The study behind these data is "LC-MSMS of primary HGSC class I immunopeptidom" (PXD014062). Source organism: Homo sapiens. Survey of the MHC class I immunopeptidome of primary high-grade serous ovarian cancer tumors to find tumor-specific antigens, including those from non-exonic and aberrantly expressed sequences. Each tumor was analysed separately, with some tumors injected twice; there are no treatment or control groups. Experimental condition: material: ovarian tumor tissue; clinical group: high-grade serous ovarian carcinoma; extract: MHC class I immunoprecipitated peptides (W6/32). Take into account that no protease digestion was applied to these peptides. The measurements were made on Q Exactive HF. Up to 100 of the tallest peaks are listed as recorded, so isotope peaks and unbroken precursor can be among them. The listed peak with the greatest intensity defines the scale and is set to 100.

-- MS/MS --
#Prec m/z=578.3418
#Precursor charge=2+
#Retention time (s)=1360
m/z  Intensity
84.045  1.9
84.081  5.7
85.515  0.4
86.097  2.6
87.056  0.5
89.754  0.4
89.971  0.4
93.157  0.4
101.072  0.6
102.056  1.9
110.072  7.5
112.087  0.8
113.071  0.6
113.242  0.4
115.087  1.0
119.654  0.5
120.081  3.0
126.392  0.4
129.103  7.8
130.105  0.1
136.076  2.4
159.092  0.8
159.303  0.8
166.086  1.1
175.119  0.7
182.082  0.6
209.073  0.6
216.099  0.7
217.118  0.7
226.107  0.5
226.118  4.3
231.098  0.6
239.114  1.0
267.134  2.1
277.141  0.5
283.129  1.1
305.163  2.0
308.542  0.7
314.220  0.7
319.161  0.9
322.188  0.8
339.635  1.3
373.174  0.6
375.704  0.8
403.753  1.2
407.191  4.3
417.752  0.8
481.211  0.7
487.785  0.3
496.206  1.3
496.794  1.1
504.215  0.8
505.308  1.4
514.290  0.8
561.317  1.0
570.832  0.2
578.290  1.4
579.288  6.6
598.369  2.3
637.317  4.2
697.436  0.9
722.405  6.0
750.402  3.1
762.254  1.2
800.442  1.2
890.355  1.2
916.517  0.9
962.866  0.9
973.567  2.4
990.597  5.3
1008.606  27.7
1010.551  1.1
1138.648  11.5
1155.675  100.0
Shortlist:
1) KARLEVHRF - high, 90%
Modified residues: none
Chemical formula: C52H86N18O12
Error: +1.5 ppm
Explained intensity: 56%
Bonds covered: 6 of 8
Protein match: 40S small subunit processome assembly factor 1 (FSAF1, Q8NDD1)
Residues: 170-178
Species: Homo sapiens
Residues whose order the peaks leave open: A2-R3, L4-E5
Fragment matches: 84.05 immonium E-H2O, 84.08 immonium K-NH3, 86.10 immonium L/I, 102.06 immonium E, 110.07 immonium H, 112.09 immonium R-NH3, 120.08 immonium F, 166.09 y1, 305.16 y2-NH3, 322.19 y2, 417.75 b7++, 514.29 y8++, 598.37 b5, 697.44 b6, 800.44 y6, 973.57 b8-NH3, 990.60 b8, 1010.55 y8-NH3, 1155.68 precursor